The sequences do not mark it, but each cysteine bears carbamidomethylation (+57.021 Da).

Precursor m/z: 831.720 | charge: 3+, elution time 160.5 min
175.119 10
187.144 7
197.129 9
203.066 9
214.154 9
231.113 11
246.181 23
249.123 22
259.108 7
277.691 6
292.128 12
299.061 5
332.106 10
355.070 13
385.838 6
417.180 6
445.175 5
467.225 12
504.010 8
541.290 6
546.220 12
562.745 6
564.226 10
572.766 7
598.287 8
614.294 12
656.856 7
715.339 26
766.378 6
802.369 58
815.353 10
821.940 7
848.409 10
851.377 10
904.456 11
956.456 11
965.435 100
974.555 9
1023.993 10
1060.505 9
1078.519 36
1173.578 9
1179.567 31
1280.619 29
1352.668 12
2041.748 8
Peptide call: EFADTSSIYQATTLYSTFYER (0.99)
PTMs: none
Calculated mass: 2492.1384 Da
Matched intensity: 63%
Cleavages seen: 11 of 20
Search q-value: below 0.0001
Annotation: 175.119 is y1; 249.123 is a2; 259.108 is b2-H2O; 292.128 is internal-YQ; 445.175 is b4-H2O; 467.225 is y3; 546.220 is b5-H2O; 564.226 is b5; 614.294 is y4; 715.339 is y5; 802.369 is y6; 851.377 is b8; 956.456 is y16-H2O++; 965.435 is y7; 1060.505 is y8-H2O; 1078.519 is y8; 1179.567 is y9; 1280.619 is y10

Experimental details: Sample species: Caenorhabditis elegans. The study asks whether mild iron depletion, through frataxin silencing or the iron chelator bipyridine, protects C. elegans against hypoxia-, age- and proteotoxicity-induced neuromuscular decline, possibly by counteracting ferroptosis. Proteomics of worm lysates was used to examine the mechanism. Conditions of this sample: material: whole worms; extract: tryptic digest of worm lysate. For digestion, trypsin was used. The mass spectrometer used for acquisition was Q Exactive.